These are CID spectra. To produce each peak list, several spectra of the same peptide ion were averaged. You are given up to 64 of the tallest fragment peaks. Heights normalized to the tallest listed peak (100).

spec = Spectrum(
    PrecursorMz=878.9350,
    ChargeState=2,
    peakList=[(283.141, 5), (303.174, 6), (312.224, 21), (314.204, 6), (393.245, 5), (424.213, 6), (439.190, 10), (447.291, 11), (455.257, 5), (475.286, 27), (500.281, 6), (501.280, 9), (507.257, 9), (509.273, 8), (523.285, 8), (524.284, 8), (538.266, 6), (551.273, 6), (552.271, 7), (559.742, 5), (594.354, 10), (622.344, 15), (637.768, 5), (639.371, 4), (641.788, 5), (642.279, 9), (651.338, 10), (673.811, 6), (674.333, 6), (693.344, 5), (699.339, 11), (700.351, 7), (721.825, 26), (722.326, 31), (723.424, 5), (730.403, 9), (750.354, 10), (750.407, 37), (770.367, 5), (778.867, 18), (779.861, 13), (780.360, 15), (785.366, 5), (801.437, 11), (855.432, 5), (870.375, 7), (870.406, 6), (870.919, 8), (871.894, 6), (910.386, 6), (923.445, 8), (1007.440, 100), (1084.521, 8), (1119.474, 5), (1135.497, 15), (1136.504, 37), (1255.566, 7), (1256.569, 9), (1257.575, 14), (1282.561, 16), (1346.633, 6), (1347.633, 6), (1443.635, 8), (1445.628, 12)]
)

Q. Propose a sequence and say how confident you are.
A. VVLYFQPC[Carbamidomethyl]GWFGAGR
Confidence: 99%
Other contenders: -

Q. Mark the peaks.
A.
- y3, 303.174
- b3, 312.224
- int LYF, 424.213
- int YFQ, 439.190
- a4, 447.291
- b4, 475.286
- y5, 507.257
- int VLYF, 523.285
- int LYFQ, 552.271
- y10-NH3++, 559.742
- a5, 594.354
- b5, 622.344
- y11++, 641.788
- y6, 693.344
- y7, 750.354
- b6, 750.407
- y13++, 779.861
- y13++ isotope, 780.360
- p-NH3++, 870.406
- p-NH3++ isotope, 870.919
- y8, 910.386
- y9, 1007.440
- y10, 1135.497
- y11, 1282.561
- y12, 1445.628

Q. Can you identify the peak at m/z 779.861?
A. The annotation at m/z 779.861 is y13++, which stands for the last 13 residues (LYFQPCGWFGAGR), charge 2+.

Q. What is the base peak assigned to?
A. You are looking at y9 at m/z 1007.440, which corresponds to the last 9 residues (PCGWFGAGR), charge 1+.

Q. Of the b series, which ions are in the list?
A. b3, b4, b5 and b6.

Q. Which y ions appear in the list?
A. y3, y5, y6, y7, y8, y9, y10, y11, y12 and y13.